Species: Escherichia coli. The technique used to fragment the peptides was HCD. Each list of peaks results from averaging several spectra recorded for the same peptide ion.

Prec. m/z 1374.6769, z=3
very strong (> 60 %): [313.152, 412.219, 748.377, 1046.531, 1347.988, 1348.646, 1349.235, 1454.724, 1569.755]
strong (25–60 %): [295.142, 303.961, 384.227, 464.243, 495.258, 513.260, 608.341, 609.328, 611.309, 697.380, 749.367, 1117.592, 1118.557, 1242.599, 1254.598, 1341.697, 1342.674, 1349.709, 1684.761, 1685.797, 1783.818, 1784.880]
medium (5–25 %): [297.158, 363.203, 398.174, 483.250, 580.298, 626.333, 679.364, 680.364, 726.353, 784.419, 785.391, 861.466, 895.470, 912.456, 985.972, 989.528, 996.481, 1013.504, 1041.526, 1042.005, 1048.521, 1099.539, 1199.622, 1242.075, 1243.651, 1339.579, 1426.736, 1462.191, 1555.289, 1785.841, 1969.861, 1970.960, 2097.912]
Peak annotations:
mz,ion
363.203,y3 +STR
464.243,y4 +T
611.309,y5 +F
748.377,y6 +H
861.466,y7 +I
989.528,y8 +Q
495.258,y8^2
1046.531,y9 +G
1117.592,y10 +A
1254.598,y11 +H
1341.697,y12 +S
1454.724,y13 +L
1569.755,y14 +D
785.391,y14^2
1684.761,y15 +D
1783.818,y16 +V
1242.599,y23^2
1348.646,y25^2 +PD
1462.191,y27^2 +NI
1555.289,y28^2 +W
313.152,b3 +PTN
412.219,b4 +V
513.260,b5 +T
626.333,b6 +L
697.380,b7 +A
784.419,b8 +S
912.456,b10 +GA
1013.504,b11 +T
1199.622,b12 +W
1426.736,b14 +NI
297.158,y5-H2O^2
1099.539,y10-H2O
295.142,b3-H2O
608.341,b6-H2O
609.328,b6-NH3
679.364,b7-H2O
680.364,b7-NH3
895.470,b10-NH3
996.481,b11-NH3
384.227,a4
Possible identities:
  PTNVTLASGATWNIPDN(deam)ATVQSVVDDLSHAGQIHFTSTR (0.99)
Modified residues: deamidation on N17
Calculated mass: 4121.0090 Da
Matched intensity: 69%
Source protein: Antigen 43 (flu, P39180)
Species: Escherichia coli
Order not shown by the fragments: P1-N3, G9-A10, N13-I14, P15-D16, N17-V23, S37-R39